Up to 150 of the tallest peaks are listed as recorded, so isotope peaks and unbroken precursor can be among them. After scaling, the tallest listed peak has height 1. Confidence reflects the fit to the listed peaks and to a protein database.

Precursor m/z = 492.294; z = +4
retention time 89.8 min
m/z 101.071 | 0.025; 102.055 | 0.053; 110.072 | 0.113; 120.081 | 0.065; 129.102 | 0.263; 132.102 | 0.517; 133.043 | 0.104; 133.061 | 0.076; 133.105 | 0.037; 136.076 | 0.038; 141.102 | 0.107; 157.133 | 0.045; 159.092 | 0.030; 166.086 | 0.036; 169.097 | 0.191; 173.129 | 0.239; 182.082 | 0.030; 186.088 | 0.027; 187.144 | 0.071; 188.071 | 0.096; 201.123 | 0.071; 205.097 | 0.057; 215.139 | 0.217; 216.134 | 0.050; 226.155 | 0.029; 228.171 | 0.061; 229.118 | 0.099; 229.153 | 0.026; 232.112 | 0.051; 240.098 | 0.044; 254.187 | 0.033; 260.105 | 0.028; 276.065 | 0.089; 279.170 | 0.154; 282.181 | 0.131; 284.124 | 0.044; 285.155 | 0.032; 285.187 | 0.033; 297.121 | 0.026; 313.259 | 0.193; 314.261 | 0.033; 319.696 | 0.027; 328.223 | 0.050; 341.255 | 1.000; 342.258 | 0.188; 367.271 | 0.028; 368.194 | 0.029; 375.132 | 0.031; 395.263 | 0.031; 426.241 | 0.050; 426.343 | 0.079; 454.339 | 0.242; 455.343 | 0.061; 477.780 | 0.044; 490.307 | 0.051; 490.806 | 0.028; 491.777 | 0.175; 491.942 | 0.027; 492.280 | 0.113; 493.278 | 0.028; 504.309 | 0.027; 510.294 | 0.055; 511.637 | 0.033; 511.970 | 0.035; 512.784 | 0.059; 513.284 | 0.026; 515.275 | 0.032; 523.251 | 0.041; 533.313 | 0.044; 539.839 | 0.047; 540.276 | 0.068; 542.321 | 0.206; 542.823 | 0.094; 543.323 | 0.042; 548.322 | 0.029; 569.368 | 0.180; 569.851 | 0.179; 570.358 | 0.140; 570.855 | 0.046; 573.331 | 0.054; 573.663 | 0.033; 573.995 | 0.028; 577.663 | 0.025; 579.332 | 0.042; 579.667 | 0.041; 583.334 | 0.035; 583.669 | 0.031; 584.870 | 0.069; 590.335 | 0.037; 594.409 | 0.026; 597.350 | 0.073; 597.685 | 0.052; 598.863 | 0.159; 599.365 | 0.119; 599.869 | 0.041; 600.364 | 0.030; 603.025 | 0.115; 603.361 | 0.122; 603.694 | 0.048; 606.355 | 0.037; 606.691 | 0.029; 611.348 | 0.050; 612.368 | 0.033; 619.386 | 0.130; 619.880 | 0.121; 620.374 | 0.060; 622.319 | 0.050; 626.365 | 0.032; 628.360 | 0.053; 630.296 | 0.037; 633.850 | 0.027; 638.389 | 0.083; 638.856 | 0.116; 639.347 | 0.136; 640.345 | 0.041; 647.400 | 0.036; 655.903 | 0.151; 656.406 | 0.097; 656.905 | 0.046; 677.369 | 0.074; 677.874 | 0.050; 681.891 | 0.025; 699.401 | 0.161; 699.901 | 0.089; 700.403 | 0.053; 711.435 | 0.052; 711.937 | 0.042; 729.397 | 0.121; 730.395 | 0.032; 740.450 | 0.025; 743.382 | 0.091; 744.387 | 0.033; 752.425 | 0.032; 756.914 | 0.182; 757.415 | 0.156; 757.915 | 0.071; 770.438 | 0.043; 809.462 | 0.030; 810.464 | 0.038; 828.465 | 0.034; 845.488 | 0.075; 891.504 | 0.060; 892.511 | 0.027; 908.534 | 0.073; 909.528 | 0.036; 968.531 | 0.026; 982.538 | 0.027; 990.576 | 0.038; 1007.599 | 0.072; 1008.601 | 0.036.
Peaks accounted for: 132.102 (y1), 770.438 (y7), 569.851 (y10 2+), 619.386 (y11 2+), 699.401 (y12 2+), 756.914 (y13 2+), 228.171 (b2), 341.255 (b3), 454.339 (b4), 569.368 (b5), 285.187 (b5 2+), 729.397 (b6), 828.465 (b7), 542.321 (b9 2+), 598.863 (b10 2+), 711.435 (b12 2+), 579.332 (b15 3+), 752.425 (y7-H2O), 533.313 (b9-H2O 2+), 638.389 (b11-H2O 2+), 313.259 (a3), 426.343 (a4), 186.088 (int(QG)), 201.123 (int(ID-CO)), 226.155 (int(PK)), 229.118 (int(ID)), 232.112 (int(C[+57.0215]V-CO)), 260.105 (int(C[+57.0215]V)), 276.065 (int(DC[+57.0215])), 285.155 (int(QGV)), 375.132 (int(DC[+57.0215]V)), 515.275 (int(C[+57.0215]VVR)), 540.276 (int(PKEQG)), 639.347 (int(PKEQGV)), 101.071 (Q immonium), 102.055 (E immonium), 133.043 (C(cam) immonium), 133.105 (y1 13C), 314.261 (a3 13C), 342.258 (b3 13C), 455.343 (b4 13C), 542.823 (b9 2+ 13C), 543.323 (b9 2+ 13C2), 570.358 (y10 2+ 13C), 570.855 (y10 2+ 13C2), 579.667 (b15 3+ 13C), 599.365 (b10 2+ 13C), 599.869 (b10 2+ 13C2), 640.345 (int(PKEQGV) 13C), 699.901 (y12 2+ 13C), 700.403 (y12 2+ 13C2), 711.937 (b12 2+ 13C), 730.395 (b6 13C), 757.415 (y13 2+ 13C), 757.915 (y13 2+ 13C2)
Rank 1: K[+42.0470]GIIDC[+57.0215]VVRIPKEQGVL (60%)
Precursor neutral mass: 1965.147 Da

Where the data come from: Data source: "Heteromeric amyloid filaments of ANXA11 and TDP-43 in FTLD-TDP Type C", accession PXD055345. The sample is from Homo sapiens. Sample conditions: material: prefrontal cortex, sarkosyl-insoluble filament extract; clinical group: FTLD-TDP type C; extract: sarkosyl-insoluble, chymotrypsin digest; fraction: 3. The protein sample was treated with chymotrypsin for digestion. For these measurements the instrument was Q Exactive Plus and fragmentation was done by HCD.